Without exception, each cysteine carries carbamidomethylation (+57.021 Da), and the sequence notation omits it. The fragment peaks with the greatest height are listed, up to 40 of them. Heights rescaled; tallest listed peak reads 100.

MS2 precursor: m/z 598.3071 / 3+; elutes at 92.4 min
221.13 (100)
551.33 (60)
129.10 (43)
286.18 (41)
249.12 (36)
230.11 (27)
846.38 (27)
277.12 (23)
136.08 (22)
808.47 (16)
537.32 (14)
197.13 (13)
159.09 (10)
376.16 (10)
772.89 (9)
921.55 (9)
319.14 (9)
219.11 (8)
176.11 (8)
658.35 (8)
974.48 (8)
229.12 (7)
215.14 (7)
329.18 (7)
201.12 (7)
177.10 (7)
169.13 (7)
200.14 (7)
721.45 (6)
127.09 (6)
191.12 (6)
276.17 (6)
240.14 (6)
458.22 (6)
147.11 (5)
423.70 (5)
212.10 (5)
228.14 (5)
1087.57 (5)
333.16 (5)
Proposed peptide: TFTQVEIKPEMIGHY
Match confidence: secure
Calculated mass: 1791.8866 Da | Precursor mass error: +7.2 ppm | Share of listed intensity explained: 41% | Backbone bonds with an ion: 7 of 14 | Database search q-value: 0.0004 | Source protein: 40S ribosomal protein S15 (NEMVEDRAFT_v1g181408, A7RS93) | Position in protein: 105-119 | Termini: one end was not made by the enzyme | Order taken from the database: T1-F2, T3-Q4, V5-E6, P9-I12, H14-Y15
Annotated peaks:
221.13 (100) "a2"
551.33 (60) "n/a"
129.10 (43) "n/a"
286.18 (41) "n/a"
249.12 (36) "b2"
230.11 (27) "n/a"
846.38 (27) "y7"
277.12 (23) "n/a"
136.08 (22) "imm Y"
808.47 (16) "n/a"
537.32 (14) "n/a"
197.13 (13) "n/a"
159.09 (10) "n/a"
376.16 (10) "y3"
772.89 (9) "y13 2+"
921.55 (9) "n/a"
319.14 (9) "y2"
219.11 (8) "n/a"
176.11 (8) "n/a"
658.35 (8) "y11 2+"
974.48 (8) "y8"
229.12 (7) "n/a"
215.14 (7) "n/a"
329.18 (7) "internal-TQV"
201.12 (7) "n/a"
177.10 (7) "n/a"
169.13 (7) "n/a"
200.14 (7) "n/a"
721.45 (6) "n/a"
127.09 (6) "n/a"
191.12 (6) "n/a"
276.17 (6) "n/a"
240.14 (6) "n/a"
458.22 (6) "internal-TQVE"
147.11 (5) "n/a"
423.70 (5) "y7 2+"
212.10 (5) "n/a"
228.14 (5) "n/a"
1087.57 (5) "y9"
333.16 (5) "n/a"

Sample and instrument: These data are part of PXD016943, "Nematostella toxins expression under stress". The sample is from Nematostella vectensis. Enzymatic digestion was performed using trypsin. Acquisition details: instrument Q Exactive, fragmentation HCD.